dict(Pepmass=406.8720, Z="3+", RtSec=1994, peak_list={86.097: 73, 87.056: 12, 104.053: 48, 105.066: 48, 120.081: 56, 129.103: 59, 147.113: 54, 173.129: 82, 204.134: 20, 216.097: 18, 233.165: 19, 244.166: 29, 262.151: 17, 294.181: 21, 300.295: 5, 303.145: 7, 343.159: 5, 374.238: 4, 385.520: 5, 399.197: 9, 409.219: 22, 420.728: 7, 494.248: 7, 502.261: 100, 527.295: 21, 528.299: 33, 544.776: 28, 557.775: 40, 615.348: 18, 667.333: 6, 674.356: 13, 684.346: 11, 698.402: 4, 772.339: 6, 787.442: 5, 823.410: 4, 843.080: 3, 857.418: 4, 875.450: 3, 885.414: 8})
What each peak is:
y2 +SR 262.151
y3 +F 409.219
y5 +QF 684.346
y6^2+ +R 420.728
y7^2+ +Y 502.261
b2 +SQ 216.097
y8-NH3^2+ 557.775
immonium F 120.081
Candidates, best first:
* SQYRQFFSR, probability 0.99
Modified residues: none | Chemical formula: C55H79N17O15 | Monoisotopic mass: 1217.5942 Da | Protein's organism: Mus musculus | Stretches of unproven order: S1-Q2, Q5-F6, S8-R9

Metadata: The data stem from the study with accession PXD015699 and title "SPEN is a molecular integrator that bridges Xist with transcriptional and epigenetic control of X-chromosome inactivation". The specimen is from Mus musculus. Protease for the digest: trypsin. Fragmentation by HCD; spectra measured on Q Exactive HF-X.